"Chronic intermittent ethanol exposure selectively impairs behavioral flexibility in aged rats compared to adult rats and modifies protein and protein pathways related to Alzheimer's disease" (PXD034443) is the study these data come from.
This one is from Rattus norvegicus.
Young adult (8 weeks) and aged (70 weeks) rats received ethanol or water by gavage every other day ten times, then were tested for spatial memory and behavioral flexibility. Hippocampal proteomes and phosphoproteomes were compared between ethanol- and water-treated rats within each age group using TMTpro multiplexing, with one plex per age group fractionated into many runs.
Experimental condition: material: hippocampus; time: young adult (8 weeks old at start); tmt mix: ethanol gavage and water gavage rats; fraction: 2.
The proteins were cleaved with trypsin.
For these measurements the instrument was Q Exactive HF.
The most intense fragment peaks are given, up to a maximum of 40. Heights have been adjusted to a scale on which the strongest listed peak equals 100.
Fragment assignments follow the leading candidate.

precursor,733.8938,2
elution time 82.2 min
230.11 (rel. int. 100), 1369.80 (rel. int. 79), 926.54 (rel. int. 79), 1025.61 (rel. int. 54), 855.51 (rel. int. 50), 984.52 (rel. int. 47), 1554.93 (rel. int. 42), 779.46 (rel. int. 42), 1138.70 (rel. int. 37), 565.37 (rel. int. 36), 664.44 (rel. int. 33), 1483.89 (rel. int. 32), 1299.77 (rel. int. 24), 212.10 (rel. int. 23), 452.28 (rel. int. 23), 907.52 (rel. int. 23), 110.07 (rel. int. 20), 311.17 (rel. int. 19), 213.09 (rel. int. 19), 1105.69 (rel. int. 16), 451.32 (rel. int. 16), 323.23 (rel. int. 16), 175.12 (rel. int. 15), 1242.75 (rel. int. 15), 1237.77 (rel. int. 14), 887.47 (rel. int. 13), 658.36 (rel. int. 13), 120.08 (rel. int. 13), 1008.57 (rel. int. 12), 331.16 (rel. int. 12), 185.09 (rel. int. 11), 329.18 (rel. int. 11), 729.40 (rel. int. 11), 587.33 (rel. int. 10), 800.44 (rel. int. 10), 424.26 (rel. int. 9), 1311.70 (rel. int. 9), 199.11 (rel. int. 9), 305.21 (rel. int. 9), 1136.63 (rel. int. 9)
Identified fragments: 230.11 y2; 331.16 y3; 452.28 b1; 565.37 b2; 664.44 b3; 779.46 b4; 907.52 b5; 1008.57 b6; 1136.63 b7; 212.10 y2-H2O; 213.09 y2-NH3; 120.08 F immonium; 305.21 whole tag
Putative peptide: (+304.21)-FIVDQTQTPN
Confidence in the match: 0.99
Modified residues: a TMTpro tag on the N-terminus
Calculated monoisotopic mass: 1465.7737 Da
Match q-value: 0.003
From protein: Cytoplasmic linker associated protein 1 (Clasp1, F1LNQ9)
Position in protein: 1022-1031
Precursor neutral mass: 1465.773 Da
Residues whose order the peaks leave open: P9-N10